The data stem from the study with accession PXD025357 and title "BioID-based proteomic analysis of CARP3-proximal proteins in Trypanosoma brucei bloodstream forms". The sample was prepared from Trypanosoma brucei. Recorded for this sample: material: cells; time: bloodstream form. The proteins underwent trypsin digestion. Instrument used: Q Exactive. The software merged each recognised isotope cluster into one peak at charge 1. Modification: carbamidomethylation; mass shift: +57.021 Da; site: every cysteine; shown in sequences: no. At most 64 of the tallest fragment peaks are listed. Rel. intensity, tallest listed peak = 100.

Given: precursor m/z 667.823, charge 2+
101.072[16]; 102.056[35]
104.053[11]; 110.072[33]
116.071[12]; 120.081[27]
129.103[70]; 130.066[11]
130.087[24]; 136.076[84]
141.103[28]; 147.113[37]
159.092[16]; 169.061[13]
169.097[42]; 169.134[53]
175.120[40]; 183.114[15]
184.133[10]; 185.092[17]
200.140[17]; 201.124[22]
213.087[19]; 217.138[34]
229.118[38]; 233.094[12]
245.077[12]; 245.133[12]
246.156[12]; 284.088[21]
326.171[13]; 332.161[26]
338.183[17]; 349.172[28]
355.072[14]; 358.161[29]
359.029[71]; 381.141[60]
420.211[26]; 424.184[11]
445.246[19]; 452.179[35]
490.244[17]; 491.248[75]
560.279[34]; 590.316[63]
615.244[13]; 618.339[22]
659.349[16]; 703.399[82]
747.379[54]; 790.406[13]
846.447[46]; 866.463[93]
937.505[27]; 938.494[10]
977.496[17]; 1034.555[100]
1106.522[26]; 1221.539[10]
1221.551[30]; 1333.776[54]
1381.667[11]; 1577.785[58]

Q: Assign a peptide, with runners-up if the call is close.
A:
1) LDEMVEWERK, 0.99

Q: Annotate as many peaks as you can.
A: 102.06 immonium E; 104.05 immonium M; 129.10 y1-H2O; 130.09 y1-NH3; 147.11 y1; 159.09 immonium W; 201.12 a2; 229.12 b2; 358.16 b3; 618.34 y4; 747.38 y5; 846.45 y6; 977.50 y7; 1106.52 y8; 1221.55 y9

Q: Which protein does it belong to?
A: Sodium stibogluconate resistance protein (Tb07.27E10.660, Q57ZF5), residues 51 to 60.

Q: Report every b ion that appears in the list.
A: b2 and b3.

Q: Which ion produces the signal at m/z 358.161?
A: mz=358.161; ion=b3; description=the first 3 residues (LDE), charge 1+

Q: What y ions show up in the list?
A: y1, y4, y5, y6, y7, y8 and y9.